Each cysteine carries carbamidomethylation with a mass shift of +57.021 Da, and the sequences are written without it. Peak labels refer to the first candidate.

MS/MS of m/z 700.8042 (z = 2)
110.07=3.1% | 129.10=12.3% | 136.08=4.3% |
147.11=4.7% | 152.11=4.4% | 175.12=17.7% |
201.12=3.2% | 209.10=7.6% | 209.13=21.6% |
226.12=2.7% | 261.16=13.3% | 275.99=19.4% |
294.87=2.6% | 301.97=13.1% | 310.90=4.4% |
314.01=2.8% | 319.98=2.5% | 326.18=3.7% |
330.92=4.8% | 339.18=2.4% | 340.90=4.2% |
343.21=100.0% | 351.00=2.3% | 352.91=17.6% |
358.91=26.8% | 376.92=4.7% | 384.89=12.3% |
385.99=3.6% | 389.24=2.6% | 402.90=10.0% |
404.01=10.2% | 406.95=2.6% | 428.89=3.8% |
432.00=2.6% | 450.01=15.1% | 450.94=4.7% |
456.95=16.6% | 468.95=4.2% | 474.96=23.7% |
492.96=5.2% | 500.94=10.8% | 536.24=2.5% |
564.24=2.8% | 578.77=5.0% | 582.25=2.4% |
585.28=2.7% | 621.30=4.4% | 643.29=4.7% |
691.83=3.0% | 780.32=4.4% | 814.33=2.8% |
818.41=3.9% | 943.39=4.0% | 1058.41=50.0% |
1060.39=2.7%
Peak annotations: 136.08 Imm-Y | 175.12 y1 | 326.18 y3-NH3 | 343.21 y3 | 536.24 a4 | 564.24 b4 | 578.77 y9 2+ | 621.30 y5 | 643.29 y10 2+ | 780.32 b6 | 1058.41 b8
Possible identities:
  DEYRTDYDPAR [90%]
Chemical formula: C59H85N17O23
Monoisotopic mass: 1399.6004 Da
Explained intensity: 38%
Measured neutral mass: 1399.594 Da
Order not shown by the fragments: Y3-R4, T5-D6, Y7-D8, P9-A10

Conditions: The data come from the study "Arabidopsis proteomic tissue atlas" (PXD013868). The sample was obtained from Arabidopsis thaliana. Tissues homogenized, trypsin digested; full proteome fractionated by hydrophilic strong anion exchange (24 fractions), phosphopeptides IMAC-enriched and basic RP fractionated; native SEC (Superose 6, 80 fractions); DDA on Q Exactive HF. Sample conditions: strain: Columbia-0; genotype: wild type. Enzyme: trypsin. Instrument used: Q Exactive HF. Fragmentation used: HCD.